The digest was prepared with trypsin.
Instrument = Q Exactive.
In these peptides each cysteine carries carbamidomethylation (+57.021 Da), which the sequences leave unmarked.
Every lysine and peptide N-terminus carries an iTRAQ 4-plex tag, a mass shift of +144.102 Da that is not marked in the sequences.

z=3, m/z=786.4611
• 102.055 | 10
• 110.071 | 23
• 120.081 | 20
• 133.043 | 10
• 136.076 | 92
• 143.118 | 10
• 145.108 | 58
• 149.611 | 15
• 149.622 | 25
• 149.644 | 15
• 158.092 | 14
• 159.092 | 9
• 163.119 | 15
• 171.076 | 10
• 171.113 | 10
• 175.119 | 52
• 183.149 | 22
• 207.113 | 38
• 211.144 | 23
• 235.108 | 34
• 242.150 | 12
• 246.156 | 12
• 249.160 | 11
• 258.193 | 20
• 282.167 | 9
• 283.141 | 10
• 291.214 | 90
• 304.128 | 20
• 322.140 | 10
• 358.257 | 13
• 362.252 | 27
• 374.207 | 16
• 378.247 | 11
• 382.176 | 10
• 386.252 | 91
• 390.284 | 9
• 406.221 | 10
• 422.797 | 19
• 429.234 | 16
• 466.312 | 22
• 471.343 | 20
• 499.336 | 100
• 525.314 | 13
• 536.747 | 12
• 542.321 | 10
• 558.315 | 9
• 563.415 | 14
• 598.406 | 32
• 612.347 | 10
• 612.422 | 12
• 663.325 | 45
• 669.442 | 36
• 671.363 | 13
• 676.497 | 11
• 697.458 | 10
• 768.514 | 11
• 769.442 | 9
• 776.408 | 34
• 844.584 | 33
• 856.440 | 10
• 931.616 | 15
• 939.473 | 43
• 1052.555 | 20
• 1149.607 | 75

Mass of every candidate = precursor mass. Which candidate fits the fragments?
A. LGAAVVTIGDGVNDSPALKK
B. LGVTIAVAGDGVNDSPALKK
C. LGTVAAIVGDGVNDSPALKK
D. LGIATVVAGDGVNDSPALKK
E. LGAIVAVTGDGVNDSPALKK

Option E.

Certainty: secure
Assignments:
| m/z | ion |
|---|---|
| 145.108 | cleaved tag |
| 242.150 | GAI internal |
| 258.193 | b1 |
| 291.214 | y1 |
| 358.257 | a3 |
| 386.252 | b3 |
| 422.797 | y5²⁺ |
| 466.312 | y6²⁺ |
| 471.343 | a4 |
| 499.336 | b4 |
| 563.415 | y2 |
| 598.406 | b5 |
| 669.442 | b6 |
| 676.497 | y3 |
| 768.514 | b7 |
| 844.584 | y5 |
| 931.616 | y6 |